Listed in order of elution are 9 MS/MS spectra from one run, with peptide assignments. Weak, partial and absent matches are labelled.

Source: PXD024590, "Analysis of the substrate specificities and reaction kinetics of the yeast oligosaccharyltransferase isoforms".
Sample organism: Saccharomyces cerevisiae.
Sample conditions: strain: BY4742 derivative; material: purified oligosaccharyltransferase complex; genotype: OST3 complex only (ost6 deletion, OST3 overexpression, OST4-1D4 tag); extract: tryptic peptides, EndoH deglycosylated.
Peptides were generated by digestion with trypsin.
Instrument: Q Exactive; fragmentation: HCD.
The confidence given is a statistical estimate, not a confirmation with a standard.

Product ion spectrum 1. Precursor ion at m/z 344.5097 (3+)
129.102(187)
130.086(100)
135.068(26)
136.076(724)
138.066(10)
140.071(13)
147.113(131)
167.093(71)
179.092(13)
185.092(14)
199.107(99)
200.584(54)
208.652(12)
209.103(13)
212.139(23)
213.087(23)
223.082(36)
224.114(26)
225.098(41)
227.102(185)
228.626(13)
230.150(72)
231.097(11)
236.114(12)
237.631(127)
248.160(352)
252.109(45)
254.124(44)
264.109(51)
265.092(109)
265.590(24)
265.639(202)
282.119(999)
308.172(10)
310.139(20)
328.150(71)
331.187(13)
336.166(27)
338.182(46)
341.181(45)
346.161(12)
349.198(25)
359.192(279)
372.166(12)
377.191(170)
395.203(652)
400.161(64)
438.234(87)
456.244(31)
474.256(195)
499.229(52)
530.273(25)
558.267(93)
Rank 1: [Carbamidomethyl]-SHLYPETK
Confidence: 0.35
Could also be: SH[Carbamidomethyl]LYPETK 0.35
Peak identities, assuming the first:
y(1) 147.113
y(2) 248.160
y(4) 474.256
y(4)++ 237.631
b(2) 282.119
b(3) 395.203
b(4) 558.267
y(1)-H2O 129.102
y(1)-NH3 130.086
y(2)-H2O 230.150
y(3)-H2O 359.192
y(4)-H2O 456.244
y(4)-H2O++ 228.626
b(2)-H2O 264.109
b(3)-H2O 377.191
a(2) 254.124
a(4) 530.273
internal PE-CO 199.107
internal ET-H2O 213.087
internal PE 227.102
internal ET 231.097
internal PET-H2O 310.139
internal PET 328.150
immonium Y 136.076

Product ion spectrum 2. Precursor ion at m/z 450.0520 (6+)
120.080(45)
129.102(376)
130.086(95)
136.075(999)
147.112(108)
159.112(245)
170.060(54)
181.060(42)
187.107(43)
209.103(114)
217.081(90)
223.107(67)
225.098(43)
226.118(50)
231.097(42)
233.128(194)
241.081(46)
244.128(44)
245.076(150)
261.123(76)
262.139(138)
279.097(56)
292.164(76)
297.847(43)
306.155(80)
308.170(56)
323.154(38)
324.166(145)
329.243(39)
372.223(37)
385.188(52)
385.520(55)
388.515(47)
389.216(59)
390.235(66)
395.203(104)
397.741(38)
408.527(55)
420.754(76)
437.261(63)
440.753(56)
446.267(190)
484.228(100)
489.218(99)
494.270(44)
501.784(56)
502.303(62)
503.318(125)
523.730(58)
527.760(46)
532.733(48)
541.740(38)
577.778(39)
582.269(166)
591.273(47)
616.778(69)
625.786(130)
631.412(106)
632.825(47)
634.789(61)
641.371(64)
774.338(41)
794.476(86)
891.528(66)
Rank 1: SVHAVHSHAD[Dehydrated]GTSYDEEPYKIKDK
Confidence: 0.60
Could also be: SVHAVHSHADGT[Dehydrated]SYDEEPYKIKDK 0.10; SVHAVHS[Dehydrated]HADGTSYDEEPYKIKDK 0.05
Peak identities, assuming the first:
y(1) 147.112
y(2) 262.139
y(3) 390.235
y(4) 503.318
y(5) 631.412
y(6) 794.476
y(6)++ 397.741
y(7) 891.528
y(7)++ 446.267
y(7)+++ 297.847
y(10)++ 632.825
b(2) 187.107
b(3) 324.166
b(4) 395.203
b(5) 494.270
b(12)++ 591.273
b(13)++ 634.789
y(1)-H2O 129.102
y(1)-NH3 130.086
y(2)-H2O 244.128
y(3)-H2O 372.223
y(7)-H2O++ 437.261
y(8)-H2O++ 501.784
b(3)-H2O 306.155
b(12)-H2O++ 582.269
b(13)-H2O++ 625.786
a(2) 159.112
internal HA 209.103
internal DE-CO 217.081
internal HS 225.098
internal PY-CO 233.128
internal DE 245.076
internal PY 261.123
internal YD 279.097
internal YK 292.164
internal VHA 308.170
internal PYK 389.216
internal PYKI 502.303
immonium Y 136.075

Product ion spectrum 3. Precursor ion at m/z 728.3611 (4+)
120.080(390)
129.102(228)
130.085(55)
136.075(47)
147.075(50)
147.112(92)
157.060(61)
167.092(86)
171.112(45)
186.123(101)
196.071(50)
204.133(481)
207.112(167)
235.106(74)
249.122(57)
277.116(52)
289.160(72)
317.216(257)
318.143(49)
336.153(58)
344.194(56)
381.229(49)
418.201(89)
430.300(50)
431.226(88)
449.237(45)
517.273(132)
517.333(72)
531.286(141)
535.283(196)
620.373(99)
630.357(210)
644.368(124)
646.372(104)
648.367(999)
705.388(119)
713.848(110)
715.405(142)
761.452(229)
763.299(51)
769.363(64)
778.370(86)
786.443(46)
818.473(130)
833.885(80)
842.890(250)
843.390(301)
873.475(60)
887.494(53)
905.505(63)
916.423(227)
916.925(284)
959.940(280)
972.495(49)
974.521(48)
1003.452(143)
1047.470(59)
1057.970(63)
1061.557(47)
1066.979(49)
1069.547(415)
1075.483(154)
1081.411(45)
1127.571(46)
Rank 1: KASFTLIGSSSFEEYH[Carbamidomethyl]PPNDESLLGK
Confidence: 0.70
Peak identities:
y(1) 147.112
y(2) 204.133
y(3) 317.216
y(4) 430.300
y(5) 517.333
y(6) 646.372
y(9) 972.495
y(10) 1069.547
y(12)++ 713.848
y(13)++ 778.370
y(14)++ 842.890
y(15)++ 916.423
y(16)++ 959.940
y(17)++ 1003.452
y(19)++ 1075.483
b(5) 535.283
b(6) 648.367
b(7) 761.452
b(7)++ 381.229
b(8) 818.473
b(9) 905.505
y(1)-H2O 129.102
y(1)-NH3 130.085
y(2)-H2O 186.123
y(13)-H2O++ 769.363
y(14)-H2O++ 833.885
b(5)-H2O 517.273
b(6)-H2O 630.357
b(9)-H2O 887.494
b(10)-H2O 974.521
b(11)-H2O 1061.557
b(11)-H2O++ 531.286
a(6) 620.373
internal IG 171.112
internal SF-CO 207.112
internal SF 235.106
internal FT 249.122
internal FE 277.116
internal SFT-H2O 318.143
internal SFT 336.153
internal SFTL 449.237
immonium F 120.080
immonium Y 136.075
y(14)++ M+1 843.390
y(15)++ M+1 916.925

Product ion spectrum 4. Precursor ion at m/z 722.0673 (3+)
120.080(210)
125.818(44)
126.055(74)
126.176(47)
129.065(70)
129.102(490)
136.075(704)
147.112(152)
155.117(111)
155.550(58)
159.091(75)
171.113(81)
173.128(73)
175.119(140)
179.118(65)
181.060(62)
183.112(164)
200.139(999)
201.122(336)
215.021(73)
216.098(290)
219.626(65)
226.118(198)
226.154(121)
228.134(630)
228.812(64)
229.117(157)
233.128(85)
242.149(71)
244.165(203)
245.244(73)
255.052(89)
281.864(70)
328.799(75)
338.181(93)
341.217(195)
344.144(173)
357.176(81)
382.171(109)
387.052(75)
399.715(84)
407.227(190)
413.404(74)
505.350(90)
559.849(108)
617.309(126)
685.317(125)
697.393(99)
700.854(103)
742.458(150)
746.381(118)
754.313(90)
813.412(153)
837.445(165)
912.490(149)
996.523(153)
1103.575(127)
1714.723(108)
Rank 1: NLISQVANGQVLIKYDYPK at M+1
Confidence: 0.75
Could also be: NLISQVAN[Deamidated]GQVLIKYDYPK 0.10
Peak identities, assuming the first:
y(1) 147.112
y(2) 244.165
y(3) 407.227
y(5) 685.317
y(6) 813.412
b(2) 228.134
b(3) 341.217
y(1)-H2O 129.102
y(2)-H2O 226.154
a(2) 200.139
immonium Y 136.075

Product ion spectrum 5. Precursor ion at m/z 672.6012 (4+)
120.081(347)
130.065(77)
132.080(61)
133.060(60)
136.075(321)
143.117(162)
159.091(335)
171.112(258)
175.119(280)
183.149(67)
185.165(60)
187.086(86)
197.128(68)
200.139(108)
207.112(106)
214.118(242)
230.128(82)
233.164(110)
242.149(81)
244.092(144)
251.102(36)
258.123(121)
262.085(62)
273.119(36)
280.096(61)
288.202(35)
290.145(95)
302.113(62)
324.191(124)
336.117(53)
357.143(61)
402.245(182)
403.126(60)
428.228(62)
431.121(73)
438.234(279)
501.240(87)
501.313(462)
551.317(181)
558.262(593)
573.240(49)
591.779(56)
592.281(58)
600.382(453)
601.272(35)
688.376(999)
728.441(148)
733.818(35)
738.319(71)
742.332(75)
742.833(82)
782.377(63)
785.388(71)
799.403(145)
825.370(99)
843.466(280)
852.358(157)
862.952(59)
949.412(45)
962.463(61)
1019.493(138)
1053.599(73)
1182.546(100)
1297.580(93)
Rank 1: FSSNETLAIVYSHNAPLN[Deamidated]QVVNLR
Confidence: 0.90
Chemical formula: C119H187N33O38; Precursor mass error: +1.6 ppm; Bond coverage: 11 of 23; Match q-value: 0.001; Order not shown by the fragments: F1-I9, V10-S12, H13-N14, P16-L17
Peak identities:
y(1) 175.119
y(2) 288.202
y(3) 402.245
y(4) 501.313
y(5) 600.382
y(6) 728.441
y(7) 843.466
y(9) 1053.599
y(12)++ 688.376
y(15)++ 862.952
b(14)++ 782.377
a(2) 207.112
internal VN 214.118
internal NE 244.092
internal YS 251.102
immonium F 120.081
immonium Y 136.075

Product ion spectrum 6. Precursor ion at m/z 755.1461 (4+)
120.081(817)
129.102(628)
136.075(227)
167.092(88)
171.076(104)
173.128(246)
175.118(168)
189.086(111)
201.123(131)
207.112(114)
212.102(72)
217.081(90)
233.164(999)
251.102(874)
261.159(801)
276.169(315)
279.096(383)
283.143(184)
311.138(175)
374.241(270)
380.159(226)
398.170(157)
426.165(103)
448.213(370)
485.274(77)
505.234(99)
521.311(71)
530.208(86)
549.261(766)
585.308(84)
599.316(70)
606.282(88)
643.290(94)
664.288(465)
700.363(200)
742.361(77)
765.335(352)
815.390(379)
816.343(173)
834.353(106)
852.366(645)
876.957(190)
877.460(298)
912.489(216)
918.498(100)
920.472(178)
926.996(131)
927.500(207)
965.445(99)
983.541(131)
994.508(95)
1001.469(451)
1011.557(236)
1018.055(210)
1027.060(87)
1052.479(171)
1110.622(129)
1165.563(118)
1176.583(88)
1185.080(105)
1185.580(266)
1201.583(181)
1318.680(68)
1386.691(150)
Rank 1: LFIFKPNSPSILDH[Carbamidomethyl]SVISISTDTGSER
Confidence: 0.45
Could also be: LFIFK[Carbamidomethyl]PNSPSILDHSVISISTDTGSER 0.10; LFIFKPNSPSILD[Carbamidomethyl]HSVISISTDTGSER 0.10
Peak identities, assuming the first:
y(1) 175.118
y(4) 448.213
y(5) 549.261
y(6) 664.288
y(7) 765.335
y(8) 852.366
y(9) 965.445
y(10) 1052.479
y(11) 1165.563
y(22)++ 1185.080
b(2) 261.159
b(3) 374.241
b(4) 521.311
b(15)++ 877.460
b(15)+++ 585.308
b(16)++ 926.996
b(17)++ 983.541
b(18)++ 1027.060
y(8)-H2O 834.353
b(18)-H2O++ 1018.055
a(2) 233.164
internal ST-H2O 171.076
internal SI-CO 173.128
internal ST 189.086
internal SI 201.123
internal PN 212.102
internal TD 217.081
internal FK 276.169
immonium F 120.081
b(16)++ M+1 927.500
y(22)++ M+1 1185.580

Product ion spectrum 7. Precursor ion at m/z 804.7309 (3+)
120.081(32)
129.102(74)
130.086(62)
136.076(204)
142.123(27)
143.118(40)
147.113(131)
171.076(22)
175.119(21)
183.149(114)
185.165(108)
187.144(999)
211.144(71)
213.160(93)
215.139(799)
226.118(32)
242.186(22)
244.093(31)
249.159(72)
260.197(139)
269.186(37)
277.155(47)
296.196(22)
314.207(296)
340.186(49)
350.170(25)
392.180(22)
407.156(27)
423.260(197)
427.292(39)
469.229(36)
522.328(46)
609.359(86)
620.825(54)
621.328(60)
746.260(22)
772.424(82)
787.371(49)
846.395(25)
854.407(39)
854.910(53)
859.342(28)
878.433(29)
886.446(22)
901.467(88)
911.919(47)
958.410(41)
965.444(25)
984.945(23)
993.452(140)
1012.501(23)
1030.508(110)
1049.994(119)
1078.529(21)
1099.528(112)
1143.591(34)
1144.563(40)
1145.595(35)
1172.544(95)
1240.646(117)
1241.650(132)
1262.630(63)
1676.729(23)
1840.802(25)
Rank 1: TLVLYDQSTEPLEEYSVYLK plus a sodium ion in place of a proton (+21.982 Da), site not determined
Confidence: 0.90
Peak identities:
y(1) 147.113
y(2) 260.197
y(3) 423.260
y(4) 522.328
y(5) 609.359
y(6) 772.424
y(7) 901.467
y(8) 1030.508
y(9) 1143.591
y(10) 1240.646
y(10)++ 620.825
y(14)++ 854.407
y(15)++ 911.919
y(16)++ 993.452
y(17)++ 1049.994
y(18)++ 1099.528
b(2) 215.139
b(3) 314.207
b(4) 427.292
b(10) 1172.544
y(1)-H2O 129.102
y(1)-NH3 130.086
y(2)-H2O 242.186
y(8)-H2O 1012.501
y(16)-NH3++ 984.945
b(3)-H2O 296.196
a(2) 187.144
internal PL-CO 183.149
internal LV-CO 185.165
internal PL 211.144
internal LV 213.160
internal DQ 244.093
internal LY-CO 249.159
internal LY 277.155
internal PLE 340.186
internal YSV 350.170
internal LYD 392.180
internal YDQ 407.156
internal PLEE 469.229
immonium Y 136.076
y(10)++ M+1 621.328
y(14)++ M+1 854.910
y(10) M+1 1241.650

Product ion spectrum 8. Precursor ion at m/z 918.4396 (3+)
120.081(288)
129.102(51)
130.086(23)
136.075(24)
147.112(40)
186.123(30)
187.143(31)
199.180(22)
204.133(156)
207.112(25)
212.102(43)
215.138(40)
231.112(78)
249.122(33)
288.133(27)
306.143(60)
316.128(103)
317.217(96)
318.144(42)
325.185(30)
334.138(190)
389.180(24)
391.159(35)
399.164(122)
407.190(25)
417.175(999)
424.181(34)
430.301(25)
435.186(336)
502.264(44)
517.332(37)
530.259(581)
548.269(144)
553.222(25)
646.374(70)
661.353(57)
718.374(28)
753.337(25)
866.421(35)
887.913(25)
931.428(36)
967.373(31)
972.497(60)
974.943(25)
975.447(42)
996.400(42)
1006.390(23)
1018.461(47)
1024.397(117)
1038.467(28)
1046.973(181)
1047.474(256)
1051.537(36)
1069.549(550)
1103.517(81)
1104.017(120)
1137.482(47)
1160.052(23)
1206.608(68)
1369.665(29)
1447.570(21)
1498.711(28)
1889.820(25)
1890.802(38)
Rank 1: [Formyl]-ASFTLIGSSSFEEYHPPNDESLLGK
Confidence: 0.85
Chemical formula: C123H181N29O43; Precursor mass error: +3.7 ppm; Bond coverage: 19 of 24; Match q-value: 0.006; Order not shown by the fragments: A1-F3, F11-E12, P17-D19
Peak identities:
y(1) 147.112
y(2) 204.133
y(3) 317.217
y(4) 430.301
y(5) 517.332
y(6) 646.374
y(9) 972.497
y(10) 1069.549
y(11) 1206.608
y(12) 1369.665
y(13) 1498.711
y(15)++ 887.913
y(16)++ 931.428
y(17)++ 974.943
y(18)++ 1018.461
y(19)++ 1046.973
y(20)++ 1103.517
y(21)++ 1160.052
b(3) 334.138
b(4) 435.186
b(5) 548.269
b(6) 661.353
b(7) 718.374
y(1)-H2O 129.102
y(1)-NH3 130.086
y(2)-H2O 186.123
y(10)-H2O 1051.537
y(19)-NH3++ 1038.467
b(3)-H2O 316.128
b(4)-H2O 417.175
b(5)-H2O 530.259
a(3) 306.143
a(4) 407.190
internal TL-CO 187.143
internal PN 212.102
internal TL 215.138
internal FT-H2O 231.112
internal FT 249.122
internal PPND 424.181
internal PPNDE 553.222
immonium F 120.081
immonium Y 136.075
y(17)++ M+1 975.447
y(19)++ M+1 1047.474
y(20)++ M+1 1104.017

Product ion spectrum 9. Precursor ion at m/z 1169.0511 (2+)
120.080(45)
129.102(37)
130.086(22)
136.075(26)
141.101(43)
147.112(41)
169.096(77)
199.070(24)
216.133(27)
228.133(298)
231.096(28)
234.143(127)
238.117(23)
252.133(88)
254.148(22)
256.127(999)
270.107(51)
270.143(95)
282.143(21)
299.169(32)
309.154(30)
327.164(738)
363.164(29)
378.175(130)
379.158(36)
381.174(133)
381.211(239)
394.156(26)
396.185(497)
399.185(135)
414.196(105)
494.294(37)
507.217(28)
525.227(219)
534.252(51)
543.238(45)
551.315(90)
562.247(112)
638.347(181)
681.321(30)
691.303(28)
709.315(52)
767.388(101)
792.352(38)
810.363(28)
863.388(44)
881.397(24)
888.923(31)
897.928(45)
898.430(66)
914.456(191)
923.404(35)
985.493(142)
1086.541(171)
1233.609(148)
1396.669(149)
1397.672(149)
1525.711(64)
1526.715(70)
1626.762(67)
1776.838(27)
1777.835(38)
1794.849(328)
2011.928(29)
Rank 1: [Formyl]-NIASEPATEYFTAFESGIFSK
Confidence: 0.85
Chemical formula: C107H153N23O36; Precursor mass error: +1.2 ppm; Bond coverage: 18 of 20; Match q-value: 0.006; Order not shown by the fragments: N1-I2, P6-A7
Peak identities:
y(1) 147.112
y(2) 234.143
y(3) 381.211
y(4) 494.294
y(5) 551.315
y(6) 638.347
y(7) 767.388
y(8) 914.456
y(9) 985.493
y(10) 1086.541
y(11) 1233.609
y(12) 1396.669
y(13) 1525.711
y(14) 1626.762
y(16) 1794.849
y(16)++ 897.928
b(2) 256.127
b(3) 327.164
b(4) 414.196
b(5) 543.238
y(1)-H2O 129.102
y(1)-NH3 130.086
y(2)-H2O 216.133
y(16)-H2O 1776.838
y(16)-NH3 1777.835
y(16)-H2O++ 888.923
b(2)-H2O 238.117
b(3)-H2O 309.154
b(4)-H2O 396.185
b(5)-H2O 525.227
b(9)-H2O 923.404
a(2) 228.133
a(3) 299.169
internal PA-CO 141.101
internal PA 169.096
internal TE 231.096
internal PAT-H2O 252.133
internal PAT 270.143
internal TEY 394.156
internal EPAT 399.185
internal PATEY 562.247
internal PATEYF 709.315
immonium F 120.080
immonium Y 136.075
y(16)++ M+1 898.430
y(12) M+1 1397.672
y(13) M+1 1526.715